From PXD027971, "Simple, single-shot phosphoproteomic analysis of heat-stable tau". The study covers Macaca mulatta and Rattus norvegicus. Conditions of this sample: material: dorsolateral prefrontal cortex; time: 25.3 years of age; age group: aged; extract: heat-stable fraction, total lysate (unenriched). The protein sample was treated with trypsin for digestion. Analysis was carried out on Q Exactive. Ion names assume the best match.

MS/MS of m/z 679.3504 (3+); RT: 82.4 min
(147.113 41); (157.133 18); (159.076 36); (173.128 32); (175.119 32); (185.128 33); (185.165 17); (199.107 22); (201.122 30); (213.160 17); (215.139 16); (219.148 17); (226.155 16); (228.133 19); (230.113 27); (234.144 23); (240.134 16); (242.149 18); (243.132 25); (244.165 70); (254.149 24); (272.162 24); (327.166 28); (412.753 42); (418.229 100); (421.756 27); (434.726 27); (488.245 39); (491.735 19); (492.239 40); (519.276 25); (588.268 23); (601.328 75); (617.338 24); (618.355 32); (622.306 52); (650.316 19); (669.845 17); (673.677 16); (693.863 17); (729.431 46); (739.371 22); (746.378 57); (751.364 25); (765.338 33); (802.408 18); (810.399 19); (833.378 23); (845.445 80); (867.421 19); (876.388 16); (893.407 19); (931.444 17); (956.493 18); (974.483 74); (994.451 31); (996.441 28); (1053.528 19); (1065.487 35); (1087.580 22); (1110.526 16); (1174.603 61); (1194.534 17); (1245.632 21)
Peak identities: 147.113 is y1, 234.144 is y2, 418.229 is y4, 519.276 is y5, 650.316 is y6, 765.338 is y7, 893.407 is y8, 994.451 is y9, 1065.487 is y10, 1194.534 is y11, 488.245 is b4, 601.328 is b5, 421.756 is b7++, 693.863 is b12++, 412.753 is b7-H2O++, 673.677 is precursor-NH3+++
Leading candidate: RTTELKLEATQDMTPSSK [high]
Modified residues: none | Formula: C84H146N24O32S | Calculated monoisotopic mass: 2035.0256 Da | Matched intensity: 29% | Bond coverage: 12 of 17 | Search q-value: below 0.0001 | Observed mass: 2035.029 Da